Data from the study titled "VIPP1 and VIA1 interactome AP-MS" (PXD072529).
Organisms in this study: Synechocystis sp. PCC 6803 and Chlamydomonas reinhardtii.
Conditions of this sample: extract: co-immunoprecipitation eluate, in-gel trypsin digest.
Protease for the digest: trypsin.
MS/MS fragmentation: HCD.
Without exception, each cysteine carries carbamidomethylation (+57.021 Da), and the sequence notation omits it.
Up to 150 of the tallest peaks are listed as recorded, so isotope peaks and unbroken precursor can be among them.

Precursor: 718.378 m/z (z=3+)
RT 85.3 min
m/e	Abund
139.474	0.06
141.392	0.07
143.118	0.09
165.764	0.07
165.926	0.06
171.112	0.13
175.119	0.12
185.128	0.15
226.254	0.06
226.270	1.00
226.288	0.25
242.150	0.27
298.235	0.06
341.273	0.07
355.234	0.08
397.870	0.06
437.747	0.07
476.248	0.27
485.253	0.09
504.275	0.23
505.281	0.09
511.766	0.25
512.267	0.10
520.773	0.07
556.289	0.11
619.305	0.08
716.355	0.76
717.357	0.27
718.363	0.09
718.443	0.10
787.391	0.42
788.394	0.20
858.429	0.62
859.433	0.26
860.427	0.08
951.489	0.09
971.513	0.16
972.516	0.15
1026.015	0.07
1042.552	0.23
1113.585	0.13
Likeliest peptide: VAALEAQAQSAAALAAPDSLER, almost certain, 99%
Modified residues: none
Calculated mass: 2152.1124 Da
Explained intensity: 61%
Bond coverage: 12 of 21
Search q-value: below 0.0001
Protein: Uncharacterized protein (CHLRE_11g468050v5, A0A2K3D836)
Species: Chlamydomonas reinhardtii
Measured neutral mass: 2152.112 Da
Stretches of unproven order: V1-A2, E5-A11, S19-E21
Ion assignments:
175.119 → y1
504.275 → y4
619.305 → y5
716.355 → y6
787.391 → y7
858.429 → y8
971.513 → y9
1042.552 → y10
1113.585 → y11
171.112 → b2
242.150 → b3
355.234 → b4
951.489 → b10-H2O
143.118 → a2
185.128 → int(AL)
505.281 → y4 iso1
717.357 → y6 iso1
718.363 → y6 iso2
788.394 → y7 iso1
859.433 → y8 iso1
972.516 → y9 iso1